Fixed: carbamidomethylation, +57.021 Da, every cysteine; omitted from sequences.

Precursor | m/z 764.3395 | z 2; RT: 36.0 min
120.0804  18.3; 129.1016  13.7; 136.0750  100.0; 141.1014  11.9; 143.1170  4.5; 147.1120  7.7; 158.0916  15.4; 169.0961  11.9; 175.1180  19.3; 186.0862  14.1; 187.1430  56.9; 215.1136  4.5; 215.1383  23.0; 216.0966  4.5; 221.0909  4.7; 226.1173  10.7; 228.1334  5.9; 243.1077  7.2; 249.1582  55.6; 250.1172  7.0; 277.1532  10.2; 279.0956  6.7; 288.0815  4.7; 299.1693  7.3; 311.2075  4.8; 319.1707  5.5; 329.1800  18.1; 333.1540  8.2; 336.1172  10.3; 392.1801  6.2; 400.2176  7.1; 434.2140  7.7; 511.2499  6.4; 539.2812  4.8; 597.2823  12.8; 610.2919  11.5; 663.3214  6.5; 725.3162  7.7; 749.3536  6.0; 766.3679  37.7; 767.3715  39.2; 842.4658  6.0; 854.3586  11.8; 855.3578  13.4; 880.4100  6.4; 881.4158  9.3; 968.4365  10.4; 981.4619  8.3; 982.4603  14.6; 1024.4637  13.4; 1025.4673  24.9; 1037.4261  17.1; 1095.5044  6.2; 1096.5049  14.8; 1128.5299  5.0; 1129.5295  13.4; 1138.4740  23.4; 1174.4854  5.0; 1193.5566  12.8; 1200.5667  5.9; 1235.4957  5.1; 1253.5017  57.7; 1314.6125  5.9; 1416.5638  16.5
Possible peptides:
  YGDPAGLEDYQGSR (prob. 0.99)
Modified residues: none
Formula: C65H94N18O25
Calculated monoisotopic mass: 1526.6638 Da
Error: +0.5 ppm
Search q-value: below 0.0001
Taxon: Phaeodactylum tricornutum
Measured neutral mass: 1526.664 Da
What each peak is:
Imm-Y	136.0750
y1-NH3	158.0916
y1	175.1180
b2	221.0909
int PAG	226.1173
y3	319.1707
b3	336.1172
y5	610.2919
y6	725.3162
y7	854.3586
y9	1024.4637
y10	1095.5044

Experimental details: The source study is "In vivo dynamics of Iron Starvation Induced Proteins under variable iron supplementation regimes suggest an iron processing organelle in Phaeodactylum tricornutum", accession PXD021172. Sample: Phaeodactylum tricornutum. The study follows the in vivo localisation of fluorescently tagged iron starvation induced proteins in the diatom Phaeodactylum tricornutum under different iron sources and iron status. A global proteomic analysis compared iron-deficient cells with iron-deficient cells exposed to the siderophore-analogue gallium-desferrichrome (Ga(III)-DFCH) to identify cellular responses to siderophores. Experimental condition: material: cells. Digestion: trypsin. Note that the instrument was Q Exactive Plus.